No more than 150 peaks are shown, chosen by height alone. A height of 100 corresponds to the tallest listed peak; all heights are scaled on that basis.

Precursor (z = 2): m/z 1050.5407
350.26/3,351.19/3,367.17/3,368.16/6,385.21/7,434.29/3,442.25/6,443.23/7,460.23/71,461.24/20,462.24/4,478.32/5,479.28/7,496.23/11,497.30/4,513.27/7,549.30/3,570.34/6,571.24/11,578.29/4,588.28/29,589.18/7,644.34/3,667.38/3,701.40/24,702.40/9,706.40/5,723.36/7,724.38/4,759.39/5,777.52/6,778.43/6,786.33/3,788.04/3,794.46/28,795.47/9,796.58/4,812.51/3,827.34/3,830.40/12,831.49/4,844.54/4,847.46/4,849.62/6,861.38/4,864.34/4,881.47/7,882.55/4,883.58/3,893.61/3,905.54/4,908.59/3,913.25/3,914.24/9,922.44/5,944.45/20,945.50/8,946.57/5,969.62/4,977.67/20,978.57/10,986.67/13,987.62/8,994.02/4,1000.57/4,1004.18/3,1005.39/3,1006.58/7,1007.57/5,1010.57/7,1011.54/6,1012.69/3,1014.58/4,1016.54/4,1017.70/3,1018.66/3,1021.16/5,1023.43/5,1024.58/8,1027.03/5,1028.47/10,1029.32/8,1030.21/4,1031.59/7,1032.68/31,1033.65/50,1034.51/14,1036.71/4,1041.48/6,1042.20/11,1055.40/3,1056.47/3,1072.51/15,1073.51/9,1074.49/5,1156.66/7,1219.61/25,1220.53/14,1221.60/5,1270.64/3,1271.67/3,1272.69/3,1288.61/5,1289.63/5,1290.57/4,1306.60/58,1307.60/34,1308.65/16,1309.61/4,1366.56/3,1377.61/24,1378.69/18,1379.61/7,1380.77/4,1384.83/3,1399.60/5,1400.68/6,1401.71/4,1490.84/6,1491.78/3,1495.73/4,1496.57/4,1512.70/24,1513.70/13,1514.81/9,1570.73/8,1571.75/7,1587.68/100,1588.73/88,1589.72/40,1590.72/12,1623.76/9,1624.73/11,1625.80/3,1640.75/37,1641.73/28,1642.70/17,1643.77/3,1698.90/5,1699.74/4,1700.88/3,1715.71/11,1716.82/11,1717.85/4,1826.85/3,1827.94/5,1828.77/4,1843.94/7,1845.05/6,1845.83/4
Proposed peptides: {"KQQQPLASFQNEIQPSTR": "99%"}
Modified residues: none
Error: -4.3 ppm
Cleavages seen: 13 of 17
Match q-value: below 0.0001
Stretches of unproven order: P5-L6, P15-R18
Annotation: {"367.17": "b3-H2O+", "368.16": "b3-NH3+", "385.21": "b3+", "442.25": "y4-H2O+", "443.23": "y4-NH3+", "460.23": "y4+", "461.24": "y4+ M+1", "496.23": "b4-NH3+", "497.30": "b4-NH3+ M+1", "513.27": "b4+", "571.24": "y5-NH3+", "588.28": "y5+", "589.18": "y5+ M+1", "701.40": "y6+", "702.40": "y6+ M+1", "706.40": "b6-NH3+", "723.36": "b6+", "724.38": "b6+ M+1", "794.46": "b7+", "795.47": "b7+ M+1", "830.40": "y7+", "831.49": "y7+ M+1", "864.34": "b8-NH3+", "881.47": "b8+", "882.55": "b8+ M+1", "944.45": "y8+", "945.50": "y8+ M+1", "977.67": "y17-H2O++", "986.67": "y17++", "1000.57": "a9+", "1010.57": "b9-H2O+", "1028.47": "b9+", "1072.51": "y9+", "1073.51": "y9+ M+1", "1156.66": "b10+", "1219.61": "y10+", "1220.53": "y10+ M+1", "1270.64": "b11+", "1271.67": "b11+ M+1", "1288.61": "y11-H2O+", "1289.63": "y11-NH3+", "1290.57": "y11-NH3+ M+1", "1306.60": "y11+", "1307.60": "y11+ M+1", "1377.61": "y12+", "1378.69": "y12+ M+1", "1399.60": "b12+", "1495.73": "b13-NH3+", "1496.57": "b13-NH3+ M+1", "1512.70": "b13+", "1513.70": "b13+ M+1", "1570.73": "y14-NH3+", "1571.75": "y14-NH3+ M+1", "1587.68": "y14+", "1588.73": "y14+ M+1", "1623.76": "b14-NH3+", "1624.73": "b14-NH3+ M+1", "1640.75": "b14+", "1641.73": "b14+ M+1", "1715.71": "y15+", "1716.82": "y15+ M+1", "1826.85": "y16-NH3+", "1843.94": "y16+", "1845.05": "y16+ M+1"}

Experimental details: Protease used: trypsin. Acquisition was done on LTQ Orbitrap Velos. MS2 resolution: low (0.5 m/z tolerance).